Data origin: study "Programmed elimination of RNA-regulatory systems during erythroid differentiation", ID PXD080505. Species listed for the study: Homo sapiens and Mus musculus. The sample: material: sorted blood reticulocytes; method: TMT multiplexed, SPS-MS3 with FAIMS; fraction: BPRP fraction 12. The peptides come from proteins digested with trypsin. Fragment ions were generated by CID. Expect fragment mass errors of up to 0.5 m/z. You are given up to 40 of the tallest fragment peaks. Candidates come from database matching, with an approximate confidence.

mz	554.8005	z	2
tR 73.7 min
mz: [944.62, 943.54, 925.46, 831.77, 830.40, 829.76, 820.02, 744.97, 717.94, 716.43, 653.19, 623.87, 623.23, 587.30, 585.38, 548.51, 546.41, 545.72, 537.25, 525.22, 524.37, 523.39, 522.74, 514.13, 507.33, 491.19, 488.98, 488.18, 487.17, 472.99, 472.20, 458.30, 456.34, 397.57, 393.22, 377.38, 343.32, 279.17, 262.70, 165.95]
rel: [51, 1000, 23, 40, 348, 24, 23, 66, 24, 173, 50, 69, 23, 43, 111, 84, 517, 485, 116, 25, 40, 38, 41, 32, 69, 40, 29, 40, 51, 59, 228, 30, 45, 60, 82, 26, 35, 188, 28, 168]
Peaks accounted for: 165.95 [y1 +M(+15.99)], 279.17 [y2 +L], 393.22 [y3 +N], 653.19 [y5 +EM], 343.32 [b1 +(+229.16)-L], 456.34 [b2 +L], 585.38 [b3 +E], 716.43 [b4 +M], 830.40 [b5 +N], 943.54 [b6 +L], 925.46 [b6-H2O], 545.72 [prec-H2O 2+], 944.62 [b6 M+1]
Proposed sequence: (+229.16)-LLEMNLM(+15.99)
Est. probability: 99%
Modified residues: a TMT 6/10/11-plex tag on the N-terminus and oxidation on M7
Formula: C45[13C]4H86N9[15N]O14S2
Theoretical neutral mass: 1107.5871 Da
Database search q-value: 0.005
Specificity: one end was not made by the enzyme